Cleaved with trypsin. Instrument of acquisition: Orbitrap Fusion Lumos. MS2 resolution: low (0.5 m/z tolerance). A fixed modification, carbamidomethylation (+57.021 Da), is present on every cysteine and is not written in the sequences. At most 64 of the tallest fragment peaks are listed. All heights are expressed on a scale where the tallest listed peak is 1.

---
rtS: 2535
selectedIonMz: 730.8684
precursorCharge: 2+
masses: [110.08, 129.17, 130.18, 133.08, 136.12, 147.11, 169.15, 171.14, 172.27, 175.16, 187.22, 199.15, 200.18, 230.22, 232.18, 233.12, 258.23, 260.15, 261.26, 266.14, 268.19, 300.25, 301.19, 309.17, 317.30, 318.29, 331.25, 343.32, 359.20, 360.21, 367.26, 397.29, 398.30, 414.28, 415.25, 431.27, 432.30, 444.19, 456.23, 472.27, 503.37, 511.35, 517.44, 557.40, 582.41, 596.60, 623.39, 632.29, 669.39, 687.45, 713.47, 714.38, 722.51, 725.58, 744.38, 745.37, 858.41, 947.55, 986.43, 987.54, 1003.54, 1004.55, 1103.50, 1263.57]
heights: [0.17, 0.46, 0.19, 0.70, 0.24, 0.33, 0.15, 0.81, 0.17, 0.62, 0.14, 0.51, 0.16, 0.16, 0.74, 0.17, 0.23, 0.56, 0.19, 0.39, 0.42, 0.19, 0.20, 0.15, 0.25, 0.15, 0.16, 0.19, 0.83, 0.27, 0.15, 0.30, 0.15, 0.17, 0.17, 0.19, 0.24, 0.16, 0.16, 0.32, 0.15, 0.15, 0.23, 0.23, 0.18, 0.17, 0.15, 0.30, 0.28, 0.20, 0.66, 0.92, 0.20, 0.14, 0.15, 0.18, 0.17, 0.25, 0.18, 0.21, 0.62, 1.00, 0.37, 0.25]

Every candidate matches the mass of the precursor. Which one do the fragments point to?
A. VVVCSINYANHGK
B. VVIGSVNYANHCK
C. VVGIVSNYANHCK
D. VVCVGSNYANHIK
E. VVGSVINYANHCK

D
Matched b and y ions: 5 for A, 7 for B, 5 for C, 10 for D and 6 for E.

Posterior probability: 0.99
Ion assignments: immonium H at 110.08, y1-H2O at 129.17, immonium Y at 136.12, y1 at 147.11, a2 at 171.14, b2 at 199.15, y2 at 260.15, a3 at 331.25, b3 at 359.20, b3 13C at 360.21, y3 at 397.29, y4 at 511.35, y5 at 582.41, y6 at 745.37, y9 at 1003.54